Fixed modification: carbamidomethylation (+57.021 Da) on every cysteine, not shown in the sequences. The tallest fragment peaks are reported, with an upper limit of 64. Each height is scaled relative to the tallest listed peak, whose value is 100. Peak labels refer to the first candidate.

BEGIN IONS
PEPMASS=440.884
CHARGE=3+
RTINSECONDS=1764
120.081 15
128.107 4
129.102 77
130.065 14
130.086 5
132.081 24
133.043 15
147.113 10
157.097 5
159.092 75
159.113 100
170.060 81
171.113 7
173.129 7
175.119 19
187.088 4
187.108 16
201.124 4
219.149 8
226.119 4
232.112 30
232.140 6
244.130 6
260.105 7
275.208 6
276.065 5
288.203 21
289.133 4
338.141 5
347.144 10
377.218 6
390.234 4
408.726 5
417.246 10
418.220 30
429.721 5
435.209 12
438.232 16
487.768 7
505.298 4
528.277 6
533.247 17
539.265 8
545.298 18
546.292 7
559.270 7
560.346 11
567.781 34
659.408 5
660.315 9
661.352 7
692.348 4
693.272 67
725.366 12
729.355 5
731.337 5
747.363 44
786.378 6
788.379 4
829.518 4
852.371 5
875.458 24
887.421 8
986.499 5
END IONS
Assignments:
175.119  y1
288.203  y2
417.246  y3
747.363  y6
875.458  y7
438.232  y7^2
487.768  y8^2
567.781  y9^2
528.277  y4-NH3
729.355  y6-H2O
429.721  y7-NH3^2
559.270  y9-NH3^2
435.209  p-NH3^3
133.043  imm(C(cam))
159.092  imm(W)
Likeliest peptide: WCVKSDQELR
Est. probability: 0.99
Calculated monoisotopic mass: 1319.6292 Da
Cleavages seen: 7 of 9
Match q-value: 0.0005
Stretches of unproven order: S5-Q7

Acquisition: This sample is of Dicentrarchus labrax origin. The proteins had been digested by trypsin. MS instrument: Orbitrap Exploris 480.